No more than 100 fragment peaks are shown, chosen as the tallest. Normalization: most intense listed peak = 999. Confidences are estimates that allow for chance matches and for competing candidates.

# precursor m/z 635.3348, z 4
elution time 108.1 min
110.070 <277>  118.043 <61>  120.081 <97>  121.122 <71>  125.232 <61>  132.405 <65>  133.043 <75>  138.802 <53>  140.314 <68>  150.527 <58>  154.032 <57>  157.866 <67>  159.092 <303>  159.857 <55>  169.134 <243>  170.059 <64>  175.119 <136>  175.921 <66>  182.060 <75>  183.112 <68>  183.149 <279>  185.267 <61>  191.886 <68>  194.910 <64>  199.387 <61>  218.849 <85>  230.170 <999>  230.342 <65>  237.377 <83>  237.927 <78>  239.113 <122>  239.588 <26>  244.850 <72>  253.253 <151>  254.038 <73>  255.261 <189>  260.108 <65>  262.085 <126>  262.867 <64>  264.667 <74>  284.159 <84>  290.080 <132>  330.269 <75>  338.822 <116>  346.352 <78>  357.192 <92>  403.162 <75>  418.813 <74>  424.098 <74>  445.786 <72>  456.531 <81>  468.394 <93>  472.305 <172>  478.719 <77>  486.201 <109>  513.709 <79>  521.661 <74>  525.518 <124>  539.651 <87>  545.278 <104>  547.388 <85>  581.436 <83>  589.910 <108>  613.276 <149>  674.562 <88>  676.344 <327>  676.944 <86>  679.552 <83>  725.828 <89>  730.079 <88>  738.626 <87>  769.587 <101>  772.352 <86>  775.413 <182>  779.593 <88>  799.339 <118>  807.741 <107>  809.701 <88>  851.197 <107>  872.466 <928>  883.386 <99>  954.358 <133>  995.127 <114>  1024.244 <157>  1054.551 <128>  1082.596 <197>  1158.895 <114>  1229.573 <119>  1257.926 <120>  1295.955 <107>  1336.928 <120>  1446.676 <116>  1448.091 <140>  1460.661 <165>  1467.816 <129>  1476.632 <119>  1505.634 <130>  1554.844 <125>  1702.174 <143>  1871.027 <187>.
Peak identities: 230.170: cleaved tag | 872.466: y7 | 676.344: y5 | 159.092: immonium W | 110.070: immonium H | 1082.596: y9 | 775.413: y6 | 613.276: b5 | 175.119: y1 | 262.085: b2 | 799.339: b7 | 486.201: int(PVC[Carbamidomethyl]E) | 133.043: immonium C(cam) | 403.162: int(C[Carbamidomethyl]EI)
Assignment: TC[Carbamidomethyl]LHTGEWNK[TMT6plex]PIPVC[Carbamidomethyl]EIVR
Certainty: very likely, 90%
Also possible: nothing close
Precursor mass error: +0.6 ppm
Share of listed intensity explained: 32%
Backbone bonds with an ion: 8 of 18
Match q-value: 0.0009
Protein: CUB and sushi domain-containing protein (MGAL_10B040707, A0A8B6EUP0)
Location: 3196-3214
Taxon: Mytilus galloprovincialis
Neutral mass: 2537.310 Da
Order not fixed by the main ion series: T1-C2, L3-T5, G6-E7, W8-K10, P11-I12, C15-V18

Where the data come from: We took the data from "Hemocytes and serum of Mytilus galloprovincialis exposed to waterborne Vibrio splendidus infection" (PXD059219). The sample was prepared from Mytilus galloprovincialis. Mediterranean mussels were challenged with waterborne Vibrio splendidus for 24 hours and hemolymph proteomes were compared with unchallenged controls. Hemocytes and serum were analysed separately, each as a TMT 10-plex of 5 control and 5 infected pools, fractionated into 8 high-pH fractions. The protein sample was treated with trypsin for digestion. MS used: LTQ Orbitrap Elite.